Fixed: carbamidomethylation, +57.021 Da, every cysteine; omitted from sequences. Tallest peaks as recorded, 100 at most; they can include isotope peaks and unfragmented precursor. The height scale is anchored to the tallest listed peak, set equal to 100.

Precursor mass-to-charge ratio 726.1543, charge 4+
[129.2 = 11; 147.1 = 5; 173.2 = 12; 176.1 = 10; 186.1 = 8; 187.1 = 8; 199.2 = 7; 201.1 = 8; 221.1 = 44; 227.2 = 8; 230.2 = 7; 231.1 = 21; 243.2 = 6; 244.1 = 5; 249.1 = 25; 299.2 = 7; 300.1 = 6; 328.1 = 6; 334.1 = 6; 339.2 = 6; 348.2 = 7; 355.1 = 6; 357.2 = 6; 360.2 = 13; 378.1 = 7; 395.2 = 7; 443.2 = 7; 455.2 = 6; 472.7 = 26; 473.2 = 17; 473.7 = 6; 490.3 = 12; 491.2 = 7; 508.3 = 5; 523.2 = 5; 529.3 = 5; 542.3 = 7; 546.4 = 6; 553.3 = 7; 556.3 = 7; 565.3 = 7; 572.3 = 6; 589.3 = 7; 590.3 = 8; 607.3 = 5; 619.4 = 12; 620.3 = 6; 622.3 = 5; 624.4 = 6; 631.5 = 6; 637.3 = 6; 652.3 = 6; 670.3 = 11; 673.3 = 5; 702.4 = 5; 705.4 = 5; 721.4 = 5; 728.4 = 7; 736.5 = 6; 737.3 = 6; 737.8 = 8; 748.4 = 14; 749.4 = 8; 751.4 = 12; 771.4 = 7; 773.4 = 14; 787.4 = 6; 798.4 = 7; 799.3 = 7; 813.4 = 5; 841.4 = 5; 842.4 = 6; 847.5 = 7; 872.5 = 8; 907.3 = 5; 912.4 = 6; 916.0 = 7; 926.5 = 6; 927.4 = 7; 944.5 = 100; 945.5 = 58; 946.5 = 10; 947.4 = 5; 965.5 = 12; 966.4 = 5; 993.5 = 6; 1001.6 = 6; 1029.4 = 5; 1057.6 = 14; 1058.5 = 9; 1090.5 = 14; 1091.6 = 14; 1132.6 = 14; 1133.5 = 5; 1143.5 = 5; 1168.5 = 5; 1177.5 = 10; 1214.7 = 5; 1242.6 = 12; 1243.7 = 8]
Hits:
1. FTELVTKPLIAFGELGQIPVEESQKK (0.99)
Mods: none
Molecular formula: C134H217N31O40
Calculated mass: 2900.5899 Da
Error: -0.6 ppm
Cleavages seen: 11 of 25
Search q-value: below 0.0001
Protein match: Transposase (Tery_3743, Q10Y78)
Labelled peaks: 147.1 = y(1), 490.3 = y(4), 619.4 = y(5), 748.4 = y(6), 847.5 = y(7), 944.5 = y(8), 472.7 = y(8)^2, 1057.6 = y(9), 1242.6 = y(11), 249.1 = b(2), 378.1 = b(3), 590.3 = b(5), 926.5 = y(8)-H2O, 927.4 = y(8)-NH3, 231.1 = b(2)-H2O, 360.2 = b(3)-H2O, 673.3 = b(6)-H2O, 221.1 = a(2), 473.2 = b(4)-H2O or y(4)-NH3, 620.3 = y(5) M+1, 749.4 = y(6) M+1, 945.5 = y(8) M+1, 1058.5 = y(9) M+1, 1243.7 = y(11) M+1

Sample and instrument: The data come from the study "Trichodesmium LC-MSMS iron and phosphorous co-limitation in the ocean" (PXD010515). The sample analysed here came from Trichodesmium erythraeum IMS101. Sample details: strain: IMS101. The peptides result from digestion with trypsin. Instrument: Orbitrap Fusion. Fragment masses are of low resolution, good to about 0.5 m/z.